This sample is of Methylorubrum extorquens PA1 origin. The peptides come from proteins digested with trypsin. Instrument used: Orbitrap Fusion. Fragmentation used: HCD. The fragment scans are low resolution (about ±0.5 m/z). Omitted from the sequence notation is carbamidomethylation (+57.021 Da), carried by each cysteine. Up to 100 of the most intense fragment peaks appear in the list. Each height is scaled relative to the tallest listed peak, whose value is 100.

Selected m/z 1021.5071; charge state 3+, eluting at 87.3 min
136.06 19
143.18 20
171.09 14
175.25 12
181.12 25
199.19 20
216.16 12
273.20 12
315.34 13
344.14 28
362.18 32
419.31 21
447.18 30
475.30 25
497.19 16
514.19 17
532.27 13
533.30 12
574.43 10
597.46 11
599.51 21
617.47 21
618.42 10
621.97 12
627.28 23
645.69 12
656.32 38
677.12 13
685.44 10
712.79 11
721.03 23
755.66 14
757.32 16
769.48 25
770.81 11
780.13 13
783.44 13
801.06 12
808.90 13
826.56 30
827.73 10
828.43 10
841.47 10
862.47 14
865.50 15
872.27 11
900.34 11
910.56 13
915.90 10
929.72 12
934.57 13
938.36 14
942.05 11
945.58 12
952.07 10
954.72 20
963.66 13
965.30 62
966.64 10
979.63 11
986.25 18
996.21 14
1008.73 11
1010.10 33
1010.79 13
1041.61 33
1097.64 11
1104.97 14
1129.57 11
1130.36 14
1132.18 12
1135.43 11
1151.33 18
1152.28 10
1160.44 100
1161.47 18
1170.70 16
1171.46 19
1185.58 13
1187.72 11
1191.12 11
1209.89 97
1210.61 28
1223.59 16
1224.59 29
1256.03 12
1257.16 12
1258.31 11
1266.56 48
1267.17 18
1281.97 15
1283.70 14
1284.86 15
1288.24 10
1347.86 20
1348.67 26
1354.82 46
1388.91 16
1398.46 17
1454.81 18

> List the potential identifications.
GLPTYIVGQDGQGHWVALESQGLGGGYFR - 99%

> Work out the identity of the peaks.
y1 = 175.25; y5 = 599.51; y6 = 656.32; y7 = 769.48; y8 = 826.56; y9 = 954.72; y10 = 1041.61; y11 = 1170.70; y12 = 1283.70; y13 = 1354.82; y19++ = 1010.10; y22++ = 1160.44; y23++ = 1209.89; y24++ = 1266.56; y25++ = 1347.86; y26++ = 1398.46; y27+++ = 965.30; a2 = 143.18; a6 = 617.47; immonium Y = 136.06; y8 isotope = 827.73

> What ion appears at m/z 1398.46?
That peak, m/z 1398.46, is y26++: the last 26 residues (TYIVGQDGQGHWVALESQGLGGGYFR), charge 2+.

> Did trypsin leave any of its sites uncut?
Missed sites: 0.